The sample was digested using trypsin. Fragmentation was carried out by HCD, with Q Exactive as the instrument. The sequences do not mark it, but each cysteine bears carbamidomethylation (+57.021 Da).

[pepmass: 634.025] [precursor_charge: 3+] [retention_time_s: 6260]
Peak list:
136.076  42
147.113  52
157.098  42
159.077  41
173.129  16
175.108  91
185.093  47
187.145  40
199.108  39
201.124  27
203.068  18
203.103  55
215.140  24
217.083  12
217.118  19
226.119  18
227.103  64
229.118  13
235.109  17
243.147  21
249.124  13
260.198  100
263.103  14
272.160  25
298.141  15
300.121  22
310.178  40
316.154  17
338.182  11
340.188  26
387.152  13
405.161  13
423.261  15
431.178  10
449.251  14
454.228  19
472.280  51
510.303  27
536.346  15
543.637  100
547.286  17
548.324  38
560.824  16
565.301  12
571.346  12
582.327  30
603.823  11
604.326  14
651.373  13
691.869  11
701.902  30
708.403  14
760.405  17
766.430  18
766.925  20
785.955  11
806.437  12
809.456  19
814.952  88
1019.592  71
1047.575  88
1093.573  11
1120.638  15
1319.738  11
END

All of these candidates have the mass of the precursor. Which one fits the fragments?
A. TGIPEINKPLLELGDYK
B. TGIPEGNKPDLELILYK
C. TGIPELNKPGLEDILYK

The answer is C. Matching b and y ions: 8 for A, 9 for B and 13 for C.

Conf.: 0.99
Interpreted peaks: 136.08: imm Y, 147.11: y1, 159.08: b2, 272.16: b3, 310.18: y2, 340.19: int IPE, 423.26: y3, 454.23: int PELN, 536.35: y4, 543.64: y14³⁺, 560.82: b11²⁺, 582.33: int PELNK, 651.37: y5, 701.90: y12²⁺, 766.43: y13²⁺, 806.44: y14-NH3²⁺, 814.95: y14²⁺, 1047.58: y9, 1120.64: b11